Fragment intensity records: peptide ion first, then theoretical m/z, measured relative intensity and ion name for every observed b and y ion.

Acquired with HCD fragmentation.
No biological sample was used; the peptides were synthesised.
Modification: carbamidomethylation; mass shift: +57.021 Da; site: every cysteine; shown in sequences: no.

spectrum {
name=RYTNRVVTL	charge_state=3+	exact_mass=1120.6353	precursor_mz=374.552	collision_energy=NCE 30
# Peak m/z	Height	Ion
132.1019	0.794	y1
233.1496	0.160	y2
320.1717	0.077	b2
346.1854	1.000	b5 2+
395.7196	0.429	b6 2+
445.2538	0.695	b7 2+
495.7776	0.427	b8 2+
}

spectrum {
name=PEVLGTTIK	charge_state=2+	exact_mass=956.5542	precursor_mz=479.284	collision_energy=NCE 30
# Peak m/z	Height	Ion
147.1128	0.188	y1
227.1026	1.000	b2
260.1969	0.079	y2
316.7025	0.006	y6 2+
326.1711	0.398	b3
361.2445	0.072	y3
366.2367	0.003	y7 2+
439.2551	0.065	b4
462.2922	0.037	y4
496.2766	0.018	b5
519.3137	0.321	y5
597.3243	0.016	b6
632.3978	0.411	y6
698.3719	0.027	b7
731.4662	0.661	y7
811.4560	0.003	b8
860.5088	0.389	y8
}

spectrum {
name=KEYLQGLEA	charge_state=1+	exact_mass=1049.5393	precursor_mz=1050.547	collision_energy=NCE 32
# Peak m/z	Height	Ion
258.1448	0.530	b2
421.2082	0.478	b3
517.2617	0.546	y5
534.2922	1.000	b4
662.3508	0.715	b5
719.3723	0.416	b6
832.4564	0.766	b7
961.4989	0.476	b8
}

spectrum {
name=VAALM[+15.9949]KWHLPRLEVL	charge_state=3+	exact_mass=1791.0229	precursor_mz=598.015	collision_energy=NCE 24
# Peak m/z	Height	Ion
132.1019	0.266	y1
171.1128	0.435	b2
231.1703	0.050	y2
242.1499	0.129	b3
355.2340	0.035	b4
363.7291	0.016	y6 2+
420.2711	0.025	y7 2+
477.2549	0.193	b8 2+
502.2694	0.017	b5
533.7969	0.323	b9 2+
581.8402	0.043	y9 2+
630.3643	0.017	b6
645.8877	0.036	y10 2+
719.4054	0.171	y11 2+
726.4509	0.450	y6
775.9474	0.188	y12 2+
781.4372	0.142	b13 2+
811.4660	1.000	y13 2+
816.4437	0.022	b7
830.9714	0.293	b14 2+
839.5349	0.082	y7
846.9846	0.412	y14 2+
953.5026	0.023	b8
976.5938	0.023	y8
}

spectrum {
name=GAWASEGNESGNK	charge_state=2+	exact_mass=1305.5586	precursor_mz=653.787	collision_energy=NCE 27
# Peak m/z	Height	Ion
129.0659	0.242	b2
147.1128	0.077	y1
315.1452	0.583	b3
318.1772	0.048	y3
386.1823	0.339	b4
405.2092	0.159	y4
473.2143	0.128	b5
534.2518	0.056	y5
589.7573	0.293	y11 2+
602.2569	0.061	b6
648.2947	0.237	y6
705.3162	0.471	y7
834.3588	0.370	y8
921.3908	1.000	y9
992.4279	0.578	y10
1160.4603	0.171	b12
1178.5072	0.050	y11
}